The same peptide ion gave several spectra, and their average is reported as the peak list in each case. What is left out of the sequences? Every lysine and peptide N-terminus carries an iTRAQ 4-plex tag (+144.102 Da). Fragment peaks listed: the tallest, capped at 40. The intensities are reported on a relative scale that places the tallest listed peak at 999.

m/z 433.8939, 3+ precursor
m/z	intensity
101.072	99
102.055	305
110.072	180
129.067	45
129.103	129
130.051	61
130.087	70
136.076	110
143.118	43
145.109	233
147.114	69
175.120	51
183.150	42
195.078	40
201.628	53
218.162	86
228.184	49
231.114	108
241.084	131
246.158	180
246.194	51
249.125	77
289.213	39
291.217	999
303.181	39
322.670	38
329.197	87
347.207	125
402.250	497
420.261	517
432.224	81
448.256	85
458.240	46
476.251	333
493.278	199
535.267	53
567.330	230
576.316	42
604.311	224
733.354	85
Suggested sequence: TTEQEFEK
Match confidence: 0.99
PTMs: only the fixed ones; Bonds covered: 7 of 7; Source protein: Peptidyl-prolyl cis-trans isomerase FKBP35 (FKBP35, Q8I4V8); Location: 2-9; Organism: Plasmodium falciparum; Order not fixed by the main ion series: none
Identified fragments:
101.072: imm(Q)
102.055: imm(E)
145.109: cleaved tag
201.628: y2-H2O(2+)
218.162: a1
246.158: b1
291.217: y1
329.197: b2-H2O
347.207: b2
402.250: y2-H2O
420.261: y2
448.256: a3
458.240: b3-H2O
476.251: b3
567.330: y3
576.316: a4
604.311: b4
733.354: b5

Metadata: Organism(s): Plasmodium falciparum. Note that fragmentation was by HCD.